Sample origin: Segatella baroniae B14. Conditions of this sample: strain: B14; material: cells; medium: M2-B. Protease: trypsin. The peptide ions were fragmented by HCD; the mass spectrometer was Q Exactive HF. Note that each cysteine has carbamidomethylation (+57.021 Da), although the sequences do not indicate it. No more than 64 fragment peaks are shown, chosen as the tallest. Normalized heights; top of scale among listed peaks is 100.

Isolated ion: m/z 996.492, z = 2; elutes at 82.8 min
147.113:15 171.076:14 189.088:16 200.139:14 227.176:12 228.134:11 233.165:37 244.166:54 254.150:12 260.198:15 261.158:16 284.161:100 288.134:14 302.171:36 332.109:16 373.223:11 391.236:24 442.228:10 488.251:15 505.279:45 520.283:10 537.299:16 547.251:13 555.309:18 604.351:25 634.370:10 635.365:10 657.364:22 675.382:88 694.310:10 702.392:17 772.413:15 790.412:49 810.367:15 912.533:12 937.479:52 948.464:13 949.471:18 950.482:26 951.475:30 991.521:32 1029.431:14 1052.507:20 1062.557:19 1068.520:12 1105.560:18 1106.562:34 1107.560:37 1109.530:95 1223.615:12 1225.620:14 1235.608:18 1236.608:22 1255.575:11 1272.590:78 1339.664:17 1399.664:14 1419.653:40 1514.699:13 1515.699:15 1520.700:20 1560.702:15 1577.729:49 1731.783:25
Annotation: [(147.113, "y(1) +K"), (244.166, "y(2) +P"), (391.236, "y(3) +F"), (505.279, "y(4) +N"), (604.351, "y(5) +V"), (675.382, "y(6) +A"), (790.412, "y(7) +D"), (937.479, "y(8) +F"), (1052.507, "y(9) +D"), (1109.530, "y(10) +G"), (1272.590, "y(11) +Y"), (1419.653, "y(12) +F"), (1520.700, "y(13) +T"), (1577.729, "y(14) +G"), (189.088, "b(2) +ST"), (302.171, "b(3) +I"), (373.223, "y(3)-H2O"), (488.251, "y(4)-NH3"), (1255.575, "y(11)-NH3"), (1560.702, "y(14)-NH3"), (171.076, "b(2)-H2O"), (284.161, "b(3)-H2O"), (555.309, "b(6)-H2O"), (1731.783, "b(16)-NH3"), (227.176, "internal IL")]
Match: STILGTFYGDFDAVNFPK [0.99]
Modified residues: none; Monoisotopic mass: 1990.9676 Da; Matched intensity: 58%; Protein match: Putative lipoprotein (PBR_1964, D8DWD4); Position in protein: 195-212; Protein's organism: Segatella baroniae; Precursor neutral mass: 1990.969 Da